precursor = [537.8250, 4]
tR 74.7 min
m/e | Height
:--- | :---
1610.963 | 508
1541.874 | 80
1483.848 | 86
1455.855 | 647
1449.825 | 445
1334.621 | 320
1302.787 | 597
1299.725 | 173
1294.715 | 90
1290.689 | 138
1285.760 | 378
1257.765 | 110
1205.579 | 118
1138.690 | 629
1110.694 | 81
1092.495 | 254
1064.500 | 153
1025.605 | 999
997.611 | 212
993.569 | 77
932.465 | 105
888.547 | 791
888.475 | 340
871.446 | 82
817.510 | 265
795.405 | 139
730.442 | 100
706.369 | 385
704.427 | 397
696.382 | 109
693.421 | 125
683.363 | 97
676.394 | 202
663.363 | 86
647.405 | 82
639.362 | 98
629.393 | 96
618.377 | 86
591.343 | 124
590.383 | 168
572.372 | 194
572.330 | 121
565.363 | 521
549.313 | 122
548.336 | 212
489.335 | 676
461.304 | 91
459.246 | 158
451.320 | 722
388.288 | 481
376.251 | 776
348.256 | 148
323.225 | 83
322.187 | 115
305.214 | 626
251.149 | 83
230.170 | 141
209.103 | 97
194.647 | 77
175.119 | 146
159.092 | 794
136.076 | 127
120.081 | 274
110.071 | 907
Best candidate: [TMTpro]-ALTGGIAHLFK[Acetyl]QNK[TMTpro] (fairly high, 90%)
Elemental formula: C86[13C]14H164N22[15N]4O25
Calculated mass: 2147.2712 Da
Matched intensity: 61%
Species: Rattus norvegicus
Observed mass: 2147.271 Da
Stretches of unproven order: none
Fragment matches:
Imm-H 110.071
Imm-F 120.081
internal AH 209.103
internal HL 251.149
cleaved tag 305.214
internal IAH 322.187
a1 348.256
b1 376.251
y1 451.320
b2 489.335
y2-NH3 548.336
y2 565.363
b3-H2O 572.372
b3 590.383
b4-H2O 629.393
b4 647.405
y3-NH3 676.394
y3 693.421
b5 704.427
b6 817.510
b7 888.547
y5-NH3 993.569
a8 997.611
b8 1025.605
a9 1110.694
b9 1138.690
a10 1257.765
b10 1285.760
b11 1455.855
y11-NH3 1541.874

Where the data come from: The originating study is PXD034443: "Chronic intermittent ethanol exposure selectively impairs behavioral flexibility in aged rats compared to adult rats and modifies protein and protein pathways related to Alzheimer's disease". The biological material was derived from Rattus norvegicus. The sample: material: hippocampus; time: young adult (8 weeks old at start); tmt mix: ethanol gavage and water gavage rats; fraction: 24. The proteins underwent trypsin digestion. What were the spectra measured on? Q Exactive HF.